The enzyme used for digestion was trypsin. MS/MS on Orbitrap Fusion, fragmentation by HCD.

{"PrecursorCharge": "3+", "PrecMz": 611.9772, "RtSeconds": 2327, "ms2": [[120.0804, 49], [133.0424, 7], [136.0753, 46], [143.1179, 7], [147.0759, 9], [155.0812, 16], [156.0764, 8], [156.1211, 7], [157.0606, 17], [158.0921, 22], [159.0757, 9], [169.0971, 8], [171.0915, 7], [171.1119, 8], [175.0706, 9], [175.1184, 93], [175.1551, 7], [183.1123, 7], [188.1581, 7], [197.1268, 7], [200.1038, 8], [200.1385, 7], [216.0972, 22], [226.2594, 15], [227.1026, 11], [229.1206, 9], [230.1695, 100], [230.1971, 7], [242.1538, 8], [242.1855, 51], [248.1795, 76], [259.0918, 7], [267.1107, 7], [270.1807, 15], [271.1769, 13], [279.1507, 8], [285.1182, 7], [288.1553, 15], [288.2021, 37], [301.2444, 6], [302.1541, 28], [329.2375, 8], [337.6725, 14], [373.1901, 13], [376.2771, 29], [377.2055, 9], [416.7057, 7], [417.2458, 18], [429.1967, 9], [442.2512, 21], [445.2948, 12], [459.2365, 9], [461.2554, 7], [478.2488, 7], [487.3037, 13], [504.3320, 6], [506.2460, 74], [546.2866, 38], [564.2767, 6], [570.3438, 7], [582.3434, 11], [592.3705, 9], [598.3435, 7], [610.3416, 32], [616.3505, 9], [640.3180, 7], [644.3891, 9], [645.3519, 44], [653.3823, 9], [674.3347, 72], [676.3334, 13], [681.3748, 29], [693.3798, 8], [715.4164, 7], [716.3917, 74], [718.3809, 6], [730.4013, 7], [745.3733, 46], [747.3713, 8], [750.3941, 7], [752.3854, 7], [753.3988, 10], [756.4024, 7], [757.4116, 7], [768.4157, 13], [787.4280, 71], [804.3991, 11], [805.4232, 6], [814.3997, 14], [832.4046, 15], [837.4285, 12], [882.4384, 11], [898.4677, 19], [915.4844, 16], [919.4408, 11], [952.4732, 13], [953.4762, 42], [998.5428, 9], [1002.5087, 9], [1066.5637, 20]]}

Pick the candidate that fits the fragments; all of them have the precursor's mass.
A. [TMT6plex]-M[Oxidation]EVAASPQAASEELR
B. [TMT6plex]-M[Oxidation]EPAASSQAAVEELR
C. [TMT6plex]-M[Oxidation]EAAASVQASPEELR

Choice B, [TMT6plex]-M[Oxidation]EPAASSQAAVEELR. Matching b and y ions: 6 for A, 14 for B and 6 for C.

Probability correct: 99%
Labelled peaks: y_1-NH3 158.0921, y_1 175.1184, intact tag 230.1695, y_2-NH3 271.1769, y_2 288.2021, b_1 377.2055, y_3 417.2458, internal AVEE 429.1967, b_2-CH4SO 442.2512, a_2 478.2488, b_2 506.2460, y_4 546.2866, b_4-CH4SO 610.3416, y_5 645.3519, b_4 674.3347, b_5-CH4SO 681.3748, y_6 716.3917, b_5 745.3733, y_7 787.4280, b_6-H2O 814.3997, b_6 832.4046, y_8-NH3 898.4677, y_8 915.4844, b_7 919.4408